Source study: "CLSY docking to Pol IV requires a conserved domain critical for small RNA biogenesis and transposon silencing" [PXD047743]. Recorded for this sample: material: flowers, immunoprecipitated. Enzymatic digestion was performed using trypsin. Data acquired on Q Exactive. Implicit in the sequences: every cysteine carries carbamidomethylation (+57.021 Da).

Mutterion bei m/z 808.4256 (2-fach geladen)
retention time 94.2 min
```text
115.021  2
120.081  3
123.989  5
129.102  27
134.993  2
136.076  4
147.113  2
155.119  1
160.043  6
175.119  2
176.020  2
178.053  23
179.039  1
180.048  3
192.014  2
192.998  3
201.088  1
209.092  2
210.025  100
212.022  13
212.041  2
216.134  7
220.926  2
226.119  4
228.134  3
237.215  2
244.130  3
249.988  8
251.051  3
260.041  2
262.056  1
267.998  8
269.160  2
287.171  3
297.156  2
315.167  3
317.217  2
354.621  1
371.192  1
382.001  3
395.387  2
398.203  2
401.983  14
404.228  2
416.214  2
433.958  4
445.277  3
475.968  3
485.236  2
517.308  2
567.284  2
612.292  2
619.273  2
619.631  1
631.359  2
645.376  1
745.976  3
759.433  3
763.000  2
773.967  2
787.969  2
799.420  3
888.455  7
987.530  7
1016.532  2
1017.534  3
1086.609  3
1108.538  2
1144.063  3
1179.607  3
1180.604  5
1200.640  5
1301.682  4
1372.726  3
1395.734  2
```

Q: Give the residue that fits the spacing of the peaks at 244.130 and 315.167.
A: A gap of 71.037 fits alanine (A), residue mass 71.037.

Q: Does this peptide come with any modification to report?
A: None to report.

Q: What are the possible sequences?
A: DKATNVVEQWQGLK
Estimated probability: 99%

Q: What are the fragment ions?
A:
- 147.11: y1
- 317.22: y3
- 445.28: y4
- 631.36: y5
- 888.46: y7
- 987.53: y8
- 1086.61: y9
- 1200.64: y10
- 1301.68: y11
- 1372.73: y12
- 244.13: b2
- 315.17: b3
- 416.21: b4
- 129.10: y1-H2O
- 226.12: b2-H2O
- 297.16: b3-H2O
- 398.20: b4-H2O
- 612.29: b6-NH3
- 216.13: a2
- 287.17: a3
- 799.42: parent-H2O(2+)

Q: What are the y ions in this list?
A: y1, y3, y4, y5, y7, y8, y9, y10, y11 and y12.

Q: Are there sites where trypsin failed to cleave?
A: 1 skipped, after K2.

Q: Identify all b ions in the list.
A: b2, b3 and b4.

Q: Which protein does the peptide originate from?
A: SNF2 domain-containing protein CLASSY 1 (CLSY1, Q9M297), residues 506 to 519; number of other genes with the same peptide: 2.